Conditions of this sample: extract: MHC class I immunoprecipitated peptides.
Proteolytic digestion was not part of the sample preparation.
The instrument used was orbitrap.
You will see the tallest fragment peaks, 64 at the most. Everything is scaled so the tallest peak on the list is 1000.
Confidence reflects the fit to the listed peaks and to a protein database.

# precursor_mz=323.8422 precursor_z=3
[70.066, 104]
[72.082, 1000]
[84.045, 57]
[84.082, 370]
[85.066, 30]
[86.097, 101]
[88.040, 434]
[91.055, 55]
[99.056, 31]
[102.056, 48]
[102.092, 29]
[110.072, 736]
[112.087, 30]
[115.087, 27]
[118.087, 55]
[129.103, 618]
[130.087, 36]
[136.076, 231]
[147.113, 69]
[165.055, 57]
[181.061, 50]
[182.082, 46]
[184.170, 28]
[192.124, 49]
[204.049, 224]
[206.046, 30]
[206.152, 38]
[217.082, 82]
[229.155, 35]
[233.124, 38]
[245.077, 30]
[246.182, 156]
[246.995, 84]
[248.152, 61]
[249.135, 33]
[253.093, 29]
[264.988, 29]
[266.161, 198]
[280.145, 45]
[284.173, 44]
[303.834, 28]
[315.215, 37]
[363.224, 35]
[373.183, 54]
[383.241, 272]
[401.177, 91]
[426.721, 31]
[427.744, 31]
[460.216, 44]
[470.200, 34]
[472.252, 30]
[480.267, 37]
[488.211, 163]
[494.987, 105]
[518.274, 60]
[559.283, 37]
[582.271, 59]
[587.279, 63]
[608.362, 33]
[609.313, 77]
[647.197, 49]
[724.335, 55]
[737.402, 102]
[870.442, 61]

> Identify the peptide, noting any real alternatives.
DERSVHKV (secure, 99%)

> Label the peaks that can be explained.
72.082: Imm-V, 84.045: Imm-E-H2O, 84.082: Imm-K-NH3, 88.040: a1+, 102.056: Imm-E, 110.072: Imm-H, 112.087: Imm-R-NH3, 118.087: y1+, 192.124: y3++, 217.082: a2+, 229.155: y2-NH3+, 245.077: b2+, 246.182: y2+, 266.161: int HK, 363.224: y6++, 373.183: a3+, 383.241: y3+, 401.177: b3+, 426.721: b7++, 427.744: y7++, 460.216: a4+, 470.200: b4-H2O+, 472.252: int ERSV, 480.267: int RSVH, 488.211: b4+, 559.283: a5+, 587.279: b5+, 724.335: b6+

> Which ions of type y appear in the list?
y1, y2, y3, y6 and y7.

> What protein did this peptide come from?
Proteasome subunit alpha type-2 (PSMA2, P25787), residues 58 to 65.